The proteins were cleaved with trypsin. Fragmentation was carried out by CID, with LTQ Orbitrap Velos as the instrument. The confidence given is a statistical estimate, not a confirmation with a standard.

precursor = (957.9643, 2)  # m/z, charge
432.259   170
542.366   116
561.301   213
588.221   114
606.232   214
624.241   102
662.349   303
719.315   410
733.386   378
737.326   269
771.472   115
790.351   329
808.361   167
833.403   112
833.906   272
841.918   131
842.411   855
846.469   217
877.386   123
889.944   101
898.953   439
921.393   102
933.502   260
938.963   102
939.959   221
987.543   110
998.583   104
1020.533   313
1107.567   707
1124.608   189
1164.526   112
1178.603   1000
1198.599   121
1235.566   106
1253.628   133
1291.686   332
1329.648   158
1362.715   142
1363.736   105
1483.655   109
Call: TFGCGSAIASSSLATEWVK
Confidence: 99%
Mods: none | Precursor mass error: -2.7 ppm | Explained intensity: 64% | Backbone bonds with an ion: 12 of 18 | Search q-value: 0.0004
Peak annotations:
1178.603,y11
1107.567,y10
719.315,b8-H2O
733.386,y6
1291.686,y12
790.351,b9-H2O
1020.533,y9
662.349,y5
833.906,y17(2+)
737.326,b8
933.502,y8
846.469,y7
606.232,b7-H2O
561.301,y4
432.259,y3
808.361,b9
1362.715,y13
877.386,b10-H2O
1164.526,b13-H2O
1235.566,b14-H2O
624.241,b7